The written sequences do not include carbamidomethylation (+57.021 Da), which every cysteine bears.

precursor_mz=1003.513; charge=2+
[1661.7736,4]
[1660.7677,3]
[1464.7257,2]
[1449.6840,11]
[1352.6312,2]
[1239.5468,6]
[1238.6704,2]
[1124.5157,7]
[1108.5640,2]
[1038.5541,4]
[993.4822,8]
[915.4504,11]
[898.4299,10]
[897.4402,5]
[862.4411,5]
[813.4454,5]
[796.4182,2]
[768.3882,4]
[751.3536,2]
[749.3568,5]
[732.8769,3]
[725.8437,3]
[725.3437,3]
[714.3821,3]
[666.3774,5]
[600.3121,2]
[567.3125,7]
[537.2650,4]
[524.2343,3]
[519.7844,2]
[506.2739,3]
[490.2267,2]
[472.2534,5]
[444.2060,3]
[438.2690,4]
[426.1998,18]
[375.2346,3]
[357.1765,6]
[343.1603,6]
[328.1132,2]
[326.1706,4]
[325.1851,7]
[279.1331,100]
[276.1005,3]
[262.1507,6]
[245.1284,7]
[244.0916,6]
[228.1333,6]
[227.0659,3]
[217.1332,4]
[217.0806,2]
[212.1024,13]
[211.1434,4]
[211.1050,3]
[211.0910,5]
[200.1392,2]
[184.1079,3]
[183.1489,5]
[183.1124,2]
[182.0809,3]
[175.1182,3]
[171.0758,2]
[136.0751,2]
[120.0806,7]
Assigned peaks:
120.0806  imm. F
136.0751  imm. Y
182.0809  y1
183.1489  PL-CO internal
200.1392  a2
211.1050  b2-NH3
211.1434  PL internal
217.0806  TD internal
217.1332  FP-CO internal
228.1333  b2
244.0916  NE internal
245.1284  FP internal
279.1331  y2
325.1851  PLN internal
326.1706  DPL internal
343.1603  NEV internal
357.1765  LNE internal
426.1998  y3
438.2690  PILN internal
444.2060  b4
472.2534  PLNF internal
490.2267  NEVF internal
524.2343  b5-NH3
567.3125  PILNE internal
666.3774  PILNEV internal
751.3536  b7-NH3
768.3882  b7
897.4402  b8-H2O
898.4299  b8-NH3
915.4504  b8
1108.5640  b10-NH3
1238.6704  b11
1464.7257  b13-NH3
Match: QVTDPLNFPILNEVFPY (very strong)
Molecular formula: C96H140N20O27
Matched intensity: 66%
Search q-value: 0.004
From protein: Proline and serine-rich protein 1-like (LOC116294543, A0A6P8HS84)
Position in protein: 93-109
Termini: one end was not made by the enzyme
Order not shown by the fragments: Q1-V2, T3-D4, P5-N7, P9-L11, N12-V14

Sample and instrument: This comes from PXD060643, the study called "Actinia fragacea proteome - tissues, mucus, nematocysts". The sample originates from Actinia fragacea. Sample details: material: nematocysts; extract: SDT buffer protein extract, trypsin digest. Digested with trypsin. Data acquired on Q Exactive HF.